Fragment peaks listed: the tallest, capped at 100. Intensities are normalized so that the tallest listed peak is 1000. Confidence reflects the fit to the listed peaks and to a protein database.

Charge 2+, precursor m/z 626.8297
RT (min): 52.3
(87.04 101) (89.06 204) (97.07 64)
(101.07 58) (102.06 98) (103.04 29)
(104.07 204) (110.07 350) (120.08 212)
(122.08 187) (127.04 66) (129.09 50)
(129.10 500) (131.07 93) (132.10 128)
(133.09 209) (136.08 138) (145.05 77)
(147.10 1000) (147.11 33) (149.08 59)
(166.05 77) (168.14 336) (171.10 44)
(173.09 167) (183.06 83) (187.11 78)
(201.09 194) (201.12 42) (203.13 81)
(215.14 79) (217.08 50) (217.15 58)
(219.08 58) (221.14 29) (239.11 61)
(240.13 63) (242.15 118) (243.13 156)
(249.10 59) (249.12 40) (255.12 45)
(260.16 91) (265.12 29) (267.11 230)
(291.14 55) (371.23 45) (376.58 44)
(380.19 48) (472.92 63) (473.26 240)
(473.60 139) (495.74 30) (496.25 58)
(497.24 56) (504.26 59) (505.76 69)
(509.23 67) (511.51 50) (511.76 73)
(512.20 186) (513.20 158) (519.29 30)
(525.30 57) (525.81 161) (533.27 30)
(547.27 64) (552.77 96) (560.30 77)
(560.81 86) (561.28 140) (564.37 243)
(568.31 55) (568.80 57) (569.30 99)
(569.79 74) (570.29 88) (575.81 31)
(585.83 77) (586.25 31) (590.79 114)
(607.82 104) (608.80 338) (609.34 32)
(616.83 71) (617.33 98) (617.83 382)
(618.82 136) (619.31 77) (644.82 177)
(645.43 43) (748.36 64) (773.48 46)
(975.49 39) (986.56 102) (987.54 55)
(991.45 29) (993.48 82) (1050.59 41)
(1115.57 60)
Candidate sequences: {"HELEKENLQL": "confident, 99%"}
Calculated monoisotopic mass: 1251.6459 Da
Intensity explained: 22%
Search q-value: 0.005
Observed mass: 1251.645 Da
Stretches of unproven order: K5-L8
Ion assignments: 101.07 immonium Q, 102.06 immonium E, 110.07 immonium H, 132.10 y1, 239.11 a2, 242.15 y2-H2O, 243.13 y2-NH3, 249.10 b2-H2O, 260.16 y2, 267.11 b2, 380.19 b3, 509.23 b4, 552.77 b9-NH3++, 561.28 b9++, 617.83 p-H2O++, 748.36 b6-H2O, 975.49 b8-H2O, 986.56 y8, 993.48 b8, 1115.57 y9

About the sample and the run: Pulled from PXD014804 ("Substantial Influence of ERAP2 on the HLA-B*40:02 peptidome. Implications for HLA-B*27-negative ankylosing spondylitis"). In terms of species, the sample is from Homo sapiens. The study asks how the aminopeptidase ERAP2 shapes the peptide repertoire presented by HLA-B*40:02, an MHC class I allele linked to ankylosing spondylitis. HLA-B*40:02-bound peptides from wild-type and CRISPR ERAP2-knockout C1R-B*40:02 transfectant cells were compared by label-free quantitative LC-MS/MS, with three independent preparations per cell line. Sample details: strain: HMy2.C1R transfected with HLA-B*40:02; material: B lymphoblastoid cells; extract: HLA class I-bound peptides (W6/32 immunoaffinity, acid elution). Which protease was used? None; the peptides were measured undigested. Spectra were recorded on Q Exactive using HCD fragmentation.